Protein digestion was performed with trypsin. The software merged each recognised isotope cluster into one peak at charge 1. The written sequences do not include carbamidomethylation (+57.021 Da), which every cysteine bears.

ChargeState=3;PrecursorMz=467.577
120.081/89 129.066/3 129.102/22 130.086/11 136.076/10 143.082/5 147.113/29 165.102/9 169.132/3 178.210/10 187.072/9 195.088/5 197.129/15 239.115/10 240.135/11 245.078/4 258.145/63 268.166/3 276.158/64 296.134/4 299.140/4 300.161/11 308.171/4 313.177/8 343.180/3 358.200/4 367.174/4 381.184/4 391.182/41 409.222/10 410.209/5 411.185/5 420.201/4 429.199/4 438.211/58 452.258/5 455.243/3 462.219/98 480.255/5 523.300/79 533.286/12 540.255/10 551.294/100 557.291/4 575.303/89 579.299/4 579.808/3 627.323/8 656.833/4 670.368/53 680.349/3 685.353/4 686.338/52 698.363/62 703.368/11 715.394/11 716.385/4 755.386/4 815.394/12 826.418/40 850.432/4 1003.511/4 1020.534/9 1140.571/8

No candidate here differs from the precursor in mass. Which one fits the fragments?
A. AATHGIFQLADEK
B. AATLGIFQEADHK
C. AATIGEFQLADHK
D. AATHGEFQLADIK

Candidate A, AATHGIFQLADEK.

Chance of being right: 99%
Ion assignments: 147.11 [y1]; 276.16 [y2]; 391.18 [y3]; 462.22 [y4]; 575.30 [y5]; 703.37 [y6]; 850.43 [y7]; 1020.53 [y9]; 579.30 [y10 2+]; 143.08 [b2]; 381.18 [b4]; 438.21 [b5]; 551.29 [b6]; 698.36 [b7]; 826.42 [b8]; 129.10 [y1-H2O]; 130.09 [y1-NH3]; 258.15 [y2-H2O]; 557.29 [y5-H2O]; 685.35 [y6-H2O]; 686.34 [y6-NH3]; 343.18 [y6-H2O 2+]; 1003.51 [y9-NH3]; 1140.57 [y10-NH3]; 656.83 [y12-NH3 2+]; 420.20 [b5-H2O]; 533.29 [b6-H2O]; 680.35 [b7-H2O]; 523.30 [a6]; 670.37 [a7]; 187.07 [int AD]; 195.09 [int HG]; 239.12 [int TH]; 245.08 [int DE]; 296.13 [int THG]; 308.17 [int HGI]; 367.17 [int ATHG]; 409.22 [int THGI]; 429.20 [int LADE]; 455.24 [int HGIF]; 120.08 [F immonium]